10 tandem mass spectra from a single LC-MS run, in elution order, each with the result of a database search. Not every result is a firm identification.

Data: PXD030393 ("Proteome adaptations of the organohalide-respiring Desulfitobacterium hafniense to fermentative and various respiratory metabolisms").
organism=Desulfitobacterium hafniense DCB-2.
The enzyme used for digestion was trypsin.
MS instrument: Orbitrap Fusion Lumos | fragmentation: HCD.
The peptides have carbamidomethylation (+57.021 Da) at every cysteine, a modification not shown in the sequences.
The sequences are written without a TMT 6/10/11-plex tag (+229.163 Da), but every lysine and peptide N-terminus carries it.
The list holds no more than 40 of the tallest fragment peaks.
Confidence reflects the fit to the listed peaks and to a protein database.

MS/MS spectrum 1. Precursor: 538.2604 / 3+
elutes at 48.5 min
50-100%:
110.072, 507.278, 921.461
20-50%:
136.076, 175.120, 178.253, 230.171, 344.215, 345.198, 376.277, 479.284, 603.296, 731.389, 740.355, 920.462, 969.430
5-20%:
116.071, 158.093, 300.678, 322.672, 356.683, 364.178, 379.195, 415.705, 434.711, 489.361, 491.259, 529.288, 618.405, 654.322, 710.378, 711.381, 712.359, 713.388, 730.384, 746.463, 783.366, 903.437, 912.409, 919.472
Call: unidentified

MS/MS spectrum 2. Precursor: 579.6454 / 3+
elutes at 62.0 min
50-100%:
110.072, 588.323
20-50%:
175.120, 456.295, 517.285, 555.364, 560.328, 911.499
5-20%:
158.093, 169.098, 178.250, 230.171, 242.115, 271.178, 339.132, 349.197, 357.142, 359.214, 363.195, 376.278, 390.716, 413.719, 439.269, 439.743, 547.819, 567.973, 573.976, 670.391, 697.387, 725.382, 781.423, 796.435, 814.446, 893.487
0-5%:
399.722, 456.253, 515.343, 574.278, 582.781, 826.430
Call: ETGAHTP[Oxidation]QDVPALR
Certainty: leaning
Marked peaks: 110.072 is H immonium | 158.093 is y1-NH3 | 169.098 is int. PA | 175.120 is y1 | 230.171 is tag ion | 242.115 is int. P[Oxidation]Q | 271.178 is y2-NH3 | 357.142 is int. P[Oxidation]QD | 359.214 is b1 | 363.195 is b5++ | 413.719 is b6++ | 439.269 is y4-NH3 | 456.253 is y8++ | 456.295 is y4 | 517.285 is b3 | 555.364 is y5 | 560.328 is a4 | 582.781 is b9-H2O++ | 588.323 is b4 | 670.391 is y6 | 697.387 is a5 | 725.382 is b5 | 781.423 is y7-NH3 | 826.430 is b6 | 893.487 is y8-H2O | 911.499 is y8

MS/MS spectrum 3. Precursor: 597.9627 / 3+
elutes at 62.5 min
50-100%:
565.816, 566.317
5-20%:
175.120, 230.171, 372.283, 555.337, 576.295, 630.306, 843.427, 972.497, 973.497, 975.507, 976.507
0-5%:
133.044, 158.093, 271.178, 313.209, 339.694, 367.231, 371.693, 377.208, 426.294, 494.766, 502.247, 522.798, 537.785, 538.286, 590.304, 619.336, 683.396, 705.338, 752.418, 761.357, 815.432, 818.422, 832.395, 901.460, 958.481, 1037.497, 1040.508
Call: HLM[Oxidation]DAFAGESQANR
Certainty: leaning
Marked peaks: 158.093 is y1-NH3 | 175.120 is y1 | 230.171 is tag ion | 367.231 is b1 | 371.693 is b4++ | 761.357 is y7 | 832.395 is y8

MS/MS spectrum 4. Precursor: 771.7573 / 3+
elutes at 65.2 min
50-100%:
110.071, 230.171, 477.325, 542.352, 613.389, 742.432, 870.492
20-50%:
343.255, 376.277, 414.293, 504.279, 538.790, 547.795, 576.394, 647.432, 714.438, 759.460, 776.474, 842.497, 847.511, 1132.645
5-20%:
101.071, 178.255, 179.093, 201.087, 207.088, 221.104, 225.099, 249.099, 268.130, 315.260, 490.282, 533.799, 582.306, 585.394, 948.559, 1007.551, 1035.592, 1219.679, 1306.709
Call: LAQAEQHSSPSTAEAVTK
Certainty: confident
Marked peaks: 101.071 is Q immonium | 110.071 is H immonium | 201.087 is int. AE | 207.088 is int. HS-H2O | 225.099 is int. HS | 230.171 is tag ion | 315.260 is a1 | 343.255 is b1 | 376.277 is y1 | 414.293 is b2 | 477.325 is y2 | 504.279 is b7++ | 538.790 is b8-H2O++ | 542.352 is b3 | 547.795 is b8++ | 576.394 is y3 | 582.306 is b9-H2O++ | 585.394 is a4 | 613.389 is b4 | 647.432 is y4 | 714.438 is a5 | 742.432 is b5 | 776.474 is y5 | 842.497 is a6 | 847.511 is y6 | 870.492 is b6 | 948.559 is y7 | 1007.551 is b7 | 1035.592 is y8 | 1132.645 is y9 | 1219.679 is y10 | 1306.709 is y11

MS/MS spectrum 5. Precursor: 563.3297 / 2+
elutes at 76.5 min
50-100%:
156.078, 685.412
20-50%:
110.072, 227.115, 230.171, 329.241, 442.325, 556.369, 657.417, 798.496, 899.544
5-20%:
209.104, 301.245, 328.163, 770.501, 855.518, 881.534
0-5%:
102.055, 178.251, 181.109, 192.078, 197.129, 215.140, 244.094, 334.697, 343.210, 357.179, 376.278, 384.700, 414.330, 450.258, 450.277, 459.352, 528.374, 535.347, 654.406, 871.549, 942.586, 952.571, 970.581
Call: VINEITAH
Certainty: confident
Marked peaks: 102.055 is E immonium | 110.072 is H immonium | 156.078 is y1 | 197.129 is int. IT-H2O | 209.104 is y2-H2O | 215.140 is int. IT | 227.115 is y2 | 230.171 is tag ion | 244.094 is int. NE | 301.245 is a1 | 328.163 is y3 | 329.241 is b1 | 357.179 is int. INE | 414.330 is a2 | 442.325 is b2 | 528.374 is a3 | 556.369 is b3 | 657.417 is a4 | 685.412 is b4 | 770.501 is a5 | 798.496 is b5 | 871.549 is a6 | 881.534 is b6-H2O | 899.544 is b6 | 942.586 is a7 | 952.571 is b7-H2O | 970.581 is b7

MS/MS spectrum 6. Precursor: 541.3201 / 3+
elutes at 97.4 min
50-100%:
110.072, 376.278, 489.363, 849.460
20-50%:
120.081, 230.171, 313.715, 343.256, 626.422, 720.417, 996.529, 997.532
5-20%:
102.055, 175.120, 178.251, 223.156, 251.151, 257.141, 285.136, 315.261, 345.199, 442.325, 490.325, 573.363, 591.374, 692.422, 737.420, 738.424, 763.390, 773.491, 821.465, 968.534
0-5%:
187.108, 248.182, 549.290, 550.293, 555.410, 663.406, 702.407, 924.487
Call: IFTEQ[Deamidated]FHLK
Certainty: confident
Marked peaks: 102.055 is E immonium | 110.072 is H immonium | 120.081 is F immonium | 223.156 is int. HL-CO | 230.171 is tag ion | 251.151 is int. HL | 257.141 is int. FH-CO | 285.136 is int. FH | 313.715 is y3++ | 315.261 is a1 | 343.256 is b1 | 376.278 is y1 | 489.363 is y2 | 490.325 is b2 | 573.363 is b3-H2O | 591.374 is b3 | 626.422 is y3 | 692.422 is a4 | 702.407 is b4-H2O | 720.417 is b4 | 773.491 is y4 | 821.465 is a5 | 849.460 is b5 | 968.534 is a6 | 996.529 is b6 | 997.532 is b6 13C

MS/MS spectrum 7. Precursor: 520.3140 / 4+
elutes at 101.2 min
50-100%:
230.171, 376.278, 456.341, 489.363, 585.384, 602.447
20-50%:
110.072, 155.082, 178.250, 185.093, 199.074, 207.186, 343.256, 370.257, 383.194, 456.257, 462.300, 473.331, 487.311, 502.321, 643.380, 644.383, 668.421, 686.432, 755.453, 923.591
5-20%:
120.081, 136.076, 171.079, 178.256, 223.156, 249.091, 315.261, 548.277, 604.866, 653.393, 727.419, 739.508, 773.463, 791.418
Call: ILETSPGIDPSHILK
Certainty: confident
Marked peaks: 110.072 is H immonium | 155.082 is int. PG | 185.093 is int. SP | 230.171 is tag ion | 315.261 is a1 | 343.256 is b1 | 370.257 is y4++ | 376.278 is y1 | 383.194 is int. PGID | 456.341 is b2 | 462.300 is y6++ | 489.363 is y2 | 585.384 is b3 | 602.447 is y3 | 604.866 is y9++ | 644.383 is y10-H2O++ | 653.393 is y10++ | 668.421 is b4-H2O | 686.432 is b4 | 739.508 is y4 | 755.453 is b5-H2O | 773.463 is b5 | 923.591 is y6

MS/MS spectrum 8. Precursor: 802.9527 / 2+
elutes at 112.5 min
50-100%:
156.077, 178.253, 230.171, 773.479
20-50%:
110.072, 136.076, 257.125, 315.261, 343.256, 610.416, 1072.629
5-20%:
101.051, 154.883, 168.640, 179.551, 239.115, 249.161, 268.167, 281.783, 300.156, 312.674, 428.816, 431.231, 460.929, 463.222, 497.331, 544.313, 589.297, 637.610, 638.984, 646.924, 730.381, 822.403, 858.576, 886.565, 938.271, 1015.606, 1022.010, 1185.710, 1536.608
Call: LPGLYIEGIYTH
Certainty: confident
Marked peaks: 110.072 is H immonium | 136.076 is Y immonium | 156.077 is y1 | 230.171 is tag ion | 239.115 is y2-H2O | 257.125 is y2 | 268.167 is int. PGL | 300.156 is int. IEG | 315.261 is a1 | 343.256 is b1 | 431.231 is int. PGLY | 463.222 is int. YIEG | 497.331 is b3 | 544.313 is int. PGLYI | 610.416 is b4 | 773.479 is b5 | 886.565 is b6 | 1015.606 is b7 | 1072.629 is b8 | 1185.710 is b9

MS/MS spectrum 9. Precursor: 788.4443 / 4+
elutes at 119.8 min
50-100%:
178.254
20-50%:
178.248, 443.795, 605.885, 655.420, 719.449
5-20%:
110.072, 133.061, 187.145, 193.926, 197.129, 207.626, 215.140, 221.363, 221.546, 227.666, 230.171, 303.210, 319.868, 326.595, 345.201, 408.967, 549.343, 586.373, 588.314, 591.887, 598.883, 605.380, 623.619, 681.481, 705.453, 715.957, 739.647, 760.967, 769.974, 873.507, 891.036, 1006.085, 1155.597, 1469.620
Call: DAIKPNLVQTLENTPVFIHGGPFAN
Certainty: fairly confident
Marked peaks: 110.072 is H immonium | 133.061 is y1 | 187.145 is int. TL-CO | 197.129 is int. PV | 215.140 is int. TL | 230.171 is tag ion | 345.201 is b1 | 443.795 is b4++ | 549.343 is b6++ | 605.885 is b7++ | 655.420 is b8++ | 719.449 is b9++ | 760.967 is b10-H2O++ | 769.974 is b10++ | 891.036 is b12++ | 1155.597 is y11

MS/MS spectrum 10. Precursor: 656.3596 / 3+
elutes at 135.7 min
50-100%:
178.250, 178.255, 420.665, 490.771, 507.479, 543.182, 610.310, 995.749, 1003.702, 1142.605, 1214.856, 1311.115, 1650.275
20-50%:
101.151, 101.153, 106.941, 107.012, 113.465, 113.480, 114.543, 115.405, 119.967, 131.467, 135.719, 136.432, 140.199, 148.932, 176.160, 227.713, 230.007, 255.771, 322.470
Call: RTGQAGEGRASQYLSR isolated at M+1
Certainty: tentative
Marked peaks: 490.771 is y8++ | 1142.605 is b9